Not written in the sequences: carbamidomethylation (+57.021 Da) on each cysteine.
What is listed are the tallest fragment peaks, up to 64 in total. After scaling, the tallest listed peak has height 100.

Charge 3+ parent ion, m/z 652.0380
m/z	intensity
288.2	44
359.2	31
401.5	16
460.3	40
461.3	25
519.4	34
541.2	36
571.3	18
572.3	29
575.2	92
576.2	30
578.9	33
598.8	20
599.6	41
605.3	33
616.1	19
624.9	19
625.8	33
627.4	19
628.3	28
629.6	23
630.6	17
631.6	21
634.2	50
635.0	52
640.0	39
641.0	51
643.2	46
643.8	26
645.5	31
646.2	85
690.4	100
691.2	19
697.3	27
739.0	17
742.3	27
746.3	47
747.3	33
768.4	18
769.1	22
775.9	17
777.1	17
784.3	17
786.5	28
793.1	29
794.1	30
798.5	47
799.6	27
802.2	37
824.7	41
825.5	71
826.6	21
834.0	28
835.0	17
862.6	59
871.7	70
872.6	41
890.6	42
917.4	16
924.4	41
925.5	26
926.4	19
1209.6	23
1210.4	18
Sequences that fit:
#1 VIGIASGVAGVIDGVADTAIR [almost certain]
Formula: C85H148N24O28 | Precursor error: +1.4 ppm | Intensity explained: 49% | Backbone bonds with an ion: 16 of 20 | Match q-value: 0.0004 | Measured neutral mass: 1953.092 Da
Fragment matches:
288.2	44	y2
359.2	31	y3
401.5	16	none
460.3	40	y4
461.3	25	none
519.4	34	b12^2+
541.2	36	b6
571.3	18	none
572.3	29	none
575.2	92	y5
576.2	30	y5 13C
578.9	33	none
598.8	20	none
599.6	41	none
605.3	33	b14^2+
616.1	19	none
624.9	19	none
625.8	33	none
627.4	19	none
628.3	28	none
629.6	23	none
630.6	17	none
631.6	21	none
634.2	50	none
635.0	52	none
640.0	39	none
641.0	51	none
643.2	46	none
643.8	26	none
645.5	31	none
646.2	85	y6
690.4	100	b16^2+
691.2	19	none
697.3	27	b8
739.0	17	b17-H2O^2+
742.3	27	none
746.3	47	none
747.3	33	none
768.4	18	b9
769.1	22	none
775.9	17	none
777.1	17	none
784.3	17	y8-H2O
786.5	28	y17^2+
793.1	29	none
794.1	30	none
798.5	47	b18^2+
799.6	27	none
802.2	37	y8
824.7	41	none
825.5	71	b10
826.6	21	b10 13C
834.0	28	b19^2+ or y18-H2O^2+
835.0	17	none
862.6	59	none
871.7	70	y19^2+
872.6	41	none
890.6	42	b20^2+
917.4	16	y9
924.4	41	b11
925.5	26	b11 13C
926.4	19	none
1209.6	23	b14
1210.4	18	b14 13C

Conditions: Digest: trypsin. Peptide fragmentation: CID. Fragment m/z values are accurate only to about 0.5.